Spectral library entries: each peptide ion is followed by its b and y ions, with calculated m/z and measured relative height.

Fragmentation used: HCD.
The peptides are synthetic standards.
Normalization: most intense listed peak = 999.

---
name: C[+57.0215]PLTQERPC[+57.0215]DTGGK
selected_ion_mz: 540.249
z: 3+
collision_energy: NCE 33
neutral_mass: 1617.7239
mz: [147.1128, 204.1343, 258.0907, 261.1557, 362.2034, 371.1747, 445.7111, 472.2224, 477.2303, 510.2324, 574.2617, 624.7855, 629.2712, 681.3275, 708.3057, 729.8539, 734.3138, 736.8165, 1019.4575, 1248.5637]
intensity: [220, 100, 70, 140, 360, 220, 60, 30, 30, 120, 230, 999, 40, 759, 30, 490, 90, 50, 30, 20]
ann: ["y1", "y2", "b2", "y3", "y4", "b3", "y8++", "b4", "y5", "y9++", "y10++", "y11++", "b10++", "y12++", "b12++", "y13++", "y7", "b13++", "y9", "y11"]

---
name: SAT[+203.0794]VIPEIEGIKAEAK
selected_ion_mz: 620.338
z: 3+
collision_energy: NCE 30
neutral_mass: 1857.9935
mz: [147.1128, 159.0764, 218.1499, 418.2296, 479.7820, 544.3033, 546.3246, 592.8297, 649.3718, 698.9059, 716.4301, 845.4727, 886.4880, 958.5568, 1087.5994, 1184.6521, 1297.7362, 1396.8046]
intensity: [20, 30, 40, 20, 10, 20, 50, 410, 130, 20, 60, 60, 10, 40, 30, 999, 100, 20]
ann: ["y1", "b2", "y2", "y4", "y9++", "y10++", "y5", "y11++", "y12++", "y13++", "y7", "y8", "y15++", "y9", "y10", "y11", "y12", "y13"]

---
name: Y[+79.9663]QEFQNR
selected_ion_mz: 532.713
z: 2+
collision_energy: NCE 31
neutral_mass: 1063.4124
mz: [175.1190, 289.1619, 372.0955, 417.2205, 501.1381, 564.2889, 693.3315, 821.3900]
intensity: [130, 200, 310, 320, 90, 589, 999, 40]
ann: ["y1", "y2", "b2", "y3", "b3", "y4", "y5", "y6"]